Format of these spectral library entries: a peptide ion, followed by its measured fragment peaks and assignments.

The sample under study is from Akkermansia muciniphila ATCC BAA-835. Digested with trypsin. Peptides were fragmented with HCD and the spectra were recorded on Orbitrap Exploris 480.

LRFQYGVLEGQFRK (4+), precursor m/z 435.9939
101.071|15 = imm. Q
106.050|37
110.071|14
115.086|27
120.081|30 = imm. F
129.102|42 = y1-18
136.076|100 = imm. Y
143.118|6
157.097|10 = int. GV
185.165|13 = int. VL-28
198.124|5
209.093|6
213.159|6 = int. VL
215.139|20 = int. LE-28
217.647|17
221.091|8 = int. YG
226.118|13
243.134|14 = int. LE
253.165|23 = b2-17
259.165|14
270.191|19 = b2
314.135|13
318.185|19 = y5^2
332.184|21
340.697|9
360.732|15
373.701|24 = y6-18^2
374.728|67
382.705|23 = y6^2
417.269|38 = b3
423.915|11
424.248|16
431.269|96
434.288|25
439.248|78 = y7^2
450.285|13 = y3
460.230|6
473.814|13
474.324|7
477.258|7
487.811|60
488.792|19 = y8^2
489.278|7 = b8^2
507.266|11
517.295|49 = y9^2
518.305|8
545.319|74 = b4
550.279|6
578.342|8 = y4
598.820|13 = y10^2
611.389|8
618.328|9 = y5-17
635.363|86 = y5
680.395|7
700.297|6
746.396|7 = y6-18
747.383|6 = b6-18
748.454|50
749.447|21
764.404|72 = y6
861.529|17
864.476|6 = b7
877.488|39 = y7
974.613|31
How sure: very strong

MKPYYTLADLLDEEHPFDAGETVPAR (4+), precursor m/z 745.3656
102.055|22 = imm. E
110.071|41 = imm. H
120.081|29 = imm. F
129.102|81
136.076|38 = imm. Y
175.119|26 = y1
187.144|37
199.107|22
200.139|31
201.123|23
215.139|37
227.103|39
228.134|46
260.143|14 = b2
261.123|13
342.176|34
343.209|95 = y3
351.703|15
441.245|35
442.281|25 = y4
460.244|13
491.258|13
511.178|15 = int. DEEH
538.791|21
540.318|13
543.326|49 = y5
596.267|14
648.822|13 = y12^2
652.807|15
666.317|16
686.384|16
729.388|18 = y7
737.390|26
779.406|15
784.377|17 = b6
800.428|23 = y8
819.409|13
824.380|22
826.372|13 = y15-18^2
835.376|61 = y15^2
852.422|50
854.929|15
890.446|19
891.922|51 = y16^2
893.448|26
897.450|16 = b7
919.488|21
947.960|19
948.460|28 = y17^2
951.489|82
973.953|14
1004.498|43
1005.971|25 = y18^2
1041.501|18 = y19^2
1050.558|100
1069.022|14
1076.574|53
1083.517|40 = b9
1149.620|27
1159.575|80 = y11
1163.605|37
1196.600|17 = b10
1263.668|29
1276.687|21
How sure: very strong

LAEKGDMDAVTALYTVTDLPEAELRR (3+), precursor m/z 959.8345
101.071|11
104.053|8 = imm. M
106.688|10
106.726|8
110.071|12
120.081|28
129.102|72
136.075|16 = imm. Y
157.133|12 = a2
175.120|10 = y1
185.128|23 = b2
186.087|12
226.119|7
240.134|32 = int. EK-18
258.144|8 = int. EK
276.134|9
301.116|8
314.171|12 = b3
435.744|9 = y7^2
492.286|56 = y8^2
499.285|8 = b5
542.258|8
600.320|8 = y10^2
614.314|12 = b6
655.343|8
685.370|9
855.444|38 = y23^3
856.424|10
860.382|9 = b8
873.970|7 = y15^2
883.486|11
892.451|11
898.456|24 = y24^3
922.151|14
922.465|20
922.788|9
924.500|20 = y16^2
946.483|8
948.488|8
951.473|10
953.814|13 = precursor-18^3
954.162|30 = precursor-17^3
974.036|13 = y17^2
983.557|19 = y8
1009.553|29 = y18^2
1030.500|10 = b10
1037.545|7
1067.067|27 = y19^2
1067.556|24
1071.571|9
1108.576|10
1132.582|28 = y20^2
1170.895|11
1190.096|20 = y21^2
1199.622|8 = y10
1204.612|12
1218.611|100 = y22^2
1264.590|35
1282.668|13 = y23^2
1323.691|12
1324.237|8
1324.715|30
1347.196|7 = y24^2
1347.692|14 = y24^2 iso1
How sure: strong

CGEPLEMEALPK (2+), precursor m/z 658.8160
102.055|34 = imm. E
104.053|6 = imm. M
110.071|17
120.081|5
129.102|18 = y1-18
130.050|8
133.043|3 = a2
147.113|7 = y1
159.092|5
161.038|16 = b2
175.119|13
183.149|36 = int. PL-28
187.071|9 = int. GE
200.103|10
211.144|20 = int. PL
226.155|9 = y2-18
227.103|10 = int. EP
233.095|7 = int. EM-28
244.166|59 = y2
261.090|9 = int. EM
262.086|5 = a3
290.081|13 = b3
313.187|6
332.128|5 = int. MEA
340.187|17 = int. EPL
343.162|4
357.252|7 = y3
387.134|4 = b4
428.290|8 = y4
461.170|5 = int. EMEA
471.224|5 = int. PLEM
472.247|5
478.244|3
500.217|4 = b5
514.279|100 = y9^2
528.980|4
557.330|11 = y5
565.992|4
566.323|3
574.253|8
600.268|7 = int. PLEME
620.381|7
628.343|5
641.348|4
643.312|4
671.304|25 = int. PLEMEA
688.370|29 = y6
744.442|4
756.396|8
775.413|4
776.413|6
784.390|19
792.966|22
799.412|7
817.413|64 = y7
848.484|4
857.492|5
903.464|5
904.472|10
922.010|3
930.498|36 = y8
1003.540|6
1027.550|49 = y9
1116.622|4
How sure: very strong